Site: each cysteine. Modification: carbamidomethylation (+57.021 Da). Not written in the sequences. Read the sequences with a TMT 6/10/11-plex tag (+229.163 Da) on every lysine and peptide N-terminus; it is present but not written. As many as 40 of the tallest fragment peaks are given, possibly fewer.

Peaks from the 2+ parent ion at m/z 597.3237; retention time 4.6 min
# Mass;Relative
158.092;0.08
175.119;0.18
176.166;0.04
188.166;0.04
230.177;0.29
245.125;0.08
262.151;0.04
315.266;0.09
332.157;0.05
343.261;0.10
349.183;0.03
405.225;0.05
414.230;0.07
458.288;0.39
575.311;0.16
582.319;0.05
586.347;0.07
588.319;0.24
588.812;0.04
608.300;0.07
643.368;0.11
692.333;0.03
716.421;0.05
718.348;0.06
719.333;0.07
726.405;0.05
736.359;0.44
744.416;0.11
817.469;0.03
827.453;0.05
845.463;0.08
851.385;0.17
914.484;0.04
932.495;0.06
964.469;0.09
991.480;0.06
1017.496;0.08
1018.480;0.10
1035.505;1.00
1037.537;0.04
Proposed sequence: LDQGTTSSR 99%
Modified residues: only the fixed ones
Formula: C45[13C]4H85N14[15N]O19
Monoisotopic mass: 1192.6251 Da
Mass error: +6.5 ppm
Matched intensity: 57%
Bond coverage: 8 of 8
Termini: one end was not made by the enzyme
Peaks accounted for:
736.359: y7
458.288: b2
588.319: prec-H2O++
175.119: y1
851.385: y8
744.416: b5
643.368: b4
343.261: b1
315.266: a1
245.125: y2-NH3
158.092: y1-NH3
845.463: b6
586.347: b3
719.333: y7-NH3
608.300: y6
718.348: y7-H2O
932.495: b7
332.157: y3-NH3
716.421: a5
726.405: b5-H2O
827.453: b6-H2O
914.484: b7-H2O
588.812: prec-NH3++
262.151: y2
817.469: a6
349.183: y3

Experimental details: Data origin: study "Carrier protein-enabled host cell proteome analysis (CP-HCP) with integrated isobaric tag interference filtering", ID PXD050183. The sample material stems from Escherichia coli. The sample: strain: DH5-alpha; material: cell lysate digest; medium: LB broth. Proteolytic enzyme: trypsin. MS2 spectra: HCD, acquired on Orbitrap Fusion.